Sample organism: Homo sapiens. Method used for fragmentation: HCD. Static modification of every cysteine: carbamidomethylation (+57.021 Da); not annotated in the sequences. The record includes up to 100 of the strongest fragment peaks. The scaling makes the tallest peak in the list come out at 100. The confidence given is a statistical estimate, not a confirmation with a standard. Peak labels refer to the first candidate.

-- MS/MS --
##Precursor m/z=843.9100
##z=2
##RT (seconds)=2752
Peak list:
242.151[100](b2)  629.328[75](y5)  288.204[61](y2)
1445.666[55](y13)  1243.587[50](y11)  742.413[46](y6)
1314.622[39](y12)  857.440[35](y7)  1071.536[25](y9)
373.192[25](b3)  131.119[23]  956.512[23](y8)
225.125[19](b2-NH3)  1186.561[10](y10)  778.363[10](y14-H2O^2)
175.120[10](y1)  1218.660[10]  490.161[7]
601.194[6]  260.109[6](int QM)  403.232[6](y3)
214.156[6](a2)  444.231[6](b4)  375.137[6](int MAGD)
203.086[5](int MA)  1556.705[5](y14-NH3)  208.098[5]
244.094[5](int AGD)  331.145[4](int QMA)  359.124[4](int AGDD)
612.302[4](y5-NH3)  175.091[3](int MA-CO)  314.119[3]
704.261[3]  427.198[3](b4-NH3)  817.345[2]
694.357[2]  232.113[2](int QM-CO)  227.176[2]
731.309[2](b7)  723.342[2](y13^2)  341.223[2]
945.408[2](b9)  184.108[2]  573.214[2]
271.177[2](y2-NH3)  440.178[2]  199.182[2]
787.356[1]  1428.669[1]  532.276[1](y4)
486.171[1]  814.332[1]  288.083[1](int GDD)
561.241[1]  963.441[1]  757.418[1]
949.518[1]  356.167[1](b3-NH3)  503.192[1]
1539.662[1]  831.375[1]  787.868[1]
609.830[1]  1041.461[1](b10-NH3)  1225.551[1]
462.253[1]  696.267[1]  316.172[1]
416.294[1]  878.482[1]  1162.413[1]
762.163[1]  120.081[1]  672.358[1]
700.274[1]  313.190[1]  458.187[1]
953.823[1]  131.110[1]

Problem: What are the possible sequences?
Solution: IQMAGDDVDLPEDLR
Match probability: 0.99
Lower-ranked matches: none close

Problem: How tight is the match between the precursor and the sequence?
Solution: The m/z calculates to 843.9038, so the error is +7.3 ppm.